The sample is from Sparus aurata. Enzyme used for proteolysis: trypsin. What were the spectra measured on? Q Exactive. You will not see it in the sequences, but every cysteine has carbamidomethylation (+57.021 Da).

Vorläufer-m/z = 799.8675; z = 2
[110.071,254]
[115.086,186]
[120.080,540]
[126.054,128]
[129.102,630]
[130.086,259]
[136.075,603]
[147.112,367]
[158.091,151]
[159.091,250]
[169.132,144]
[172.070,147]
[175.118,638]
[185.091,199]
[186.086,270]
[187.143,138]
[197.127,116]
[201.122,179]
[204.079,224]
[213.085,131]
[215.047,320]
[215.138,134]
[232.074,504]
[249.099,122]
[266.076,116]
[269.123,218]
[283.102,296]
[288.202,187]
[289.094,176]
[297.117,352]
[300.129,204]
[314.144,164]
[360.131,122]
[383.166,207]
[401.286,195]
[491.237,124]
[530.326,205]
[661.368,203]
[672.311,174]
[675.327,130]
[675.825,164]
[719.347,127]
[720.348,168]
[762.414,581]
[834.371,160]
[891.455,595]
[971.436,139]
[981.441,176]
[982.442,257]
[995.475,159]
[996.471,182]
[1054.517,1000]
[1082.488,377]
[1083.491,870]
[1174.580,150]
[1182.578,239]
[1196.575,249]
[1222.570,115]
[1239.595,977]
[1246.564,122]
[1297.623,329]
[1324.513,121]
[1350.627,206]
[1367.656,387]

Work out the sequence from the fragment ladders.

The 2+ precursor at m/z 799.8675 corresponds to a neutral mass of 1597.720 Da.

y-ion ladder, read starting at the C-terminus, from H2O plus a proton (19.018):
y1 175.118: +156.100 = R
y2 288.202: +113.084 = L/I
y3 401.286: +113.084 = L/I
y4 530.326: +129.040 = E
y5 661.368: +131.042 = M
y6 762.414: +101.046 = T
y7 891.455: +129.041 = E
y8 1054.517: +163.062 = Y
y9 1182.578: +128.061 = Q
y10 1239.595: +57.017 = G
y11 1367.656: +128.061 = Q
Final y -> MH+: 231.07 = maybe A + C(+57.02); order not shown

b series (read from the N-terminus; start 1.007, a proton):
b2 232.074: +231.067 = maybe A + C(+57.02); order not shown
b3 360.131: +128.057 = Q

Result: [231.067]QGQYETMELLR, incomplete where a mass is shown. L stands for leucine or isoleucine, which have the same mass.

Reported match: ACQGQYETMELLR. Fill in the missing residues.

231.067 = AC(+57.02) (calculated 231.068)
The whole peptide comes to 1597.723 Da, against 1597.720 measured.

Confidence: high, 99%
Fragment matches:
Imm-Y: 136.075
y1-NH3: 158.091
y1: 175.118
QG internal: 186.086
a2: 204.079
b2: 232.074
y2: 288.202
CQ internal: 289.094
QGQ internal: 314.144
b3: 360.131
y3: 401.286
y4: 530.326
y5: 661.368
y11-H2O++: 675.327
y11-H2O++ 13C: 675.825
y6: 762.414
y7: 891.455
y8: 1054.517
y9: 1182.578
y10-NH3: 1222.570
y10: 1239.595
y11-NH3: 1350.627
y11: 1367.656